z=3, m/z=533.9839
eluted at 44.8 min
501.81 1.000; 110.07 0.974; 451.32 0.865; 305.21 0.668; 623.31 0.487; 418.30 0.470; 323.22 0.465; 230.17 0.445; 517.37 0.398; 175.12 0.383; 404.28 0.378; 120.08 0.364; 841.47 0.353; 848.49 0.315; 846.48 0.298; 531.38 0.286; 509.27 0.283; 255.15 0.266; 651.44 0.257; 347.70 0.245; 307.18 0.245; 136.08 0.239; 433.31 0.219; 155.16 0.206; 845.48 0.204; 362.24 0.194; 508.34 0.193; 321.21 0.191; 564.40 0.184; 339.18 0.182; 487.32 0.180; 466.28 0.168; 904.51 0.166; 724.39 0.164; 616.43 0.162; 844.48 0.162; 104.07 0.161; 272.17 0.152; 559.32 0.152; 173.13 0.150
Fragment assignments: 451.32: y1 | 305.21: whole tag | 623.31: b3 | 509.27: b2 | 651.44: y3 | 433.31: y1-H2O | 362.24: b1 | 564.40: y2 | 559.32: b3-CH4SO
Matches:
1. (+304.21)-GM(+15.99)NVAGVSLK(+304.21) (prob. 0.99)
PTMs: a TMTpro tag on the N-terminus, oxidation on M2 and a TMTpro tag on K10
Formula: C57[13C]14H124N14[15N]4O20S
Precursor mass error: -0.8 ppm
Intensity explained: 26%
Bonds covered: 6 of 9
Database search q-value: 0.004
From protein: L-lactate dehydrogenase A chain (LDHA, P00338)
Protein positions: 203-212
Organism: Homo sapiens
Termini: one end was not made by the enzyme

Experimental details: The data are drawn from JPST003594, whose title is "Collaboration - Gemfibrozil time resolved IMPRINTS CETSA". Organism(s): Homo sapiens. The sample: strain: PC3; fraction: 17. Protease for the digest: trypsin. Mass spectrometer: Q Exactive. Fragmentation method: HCD.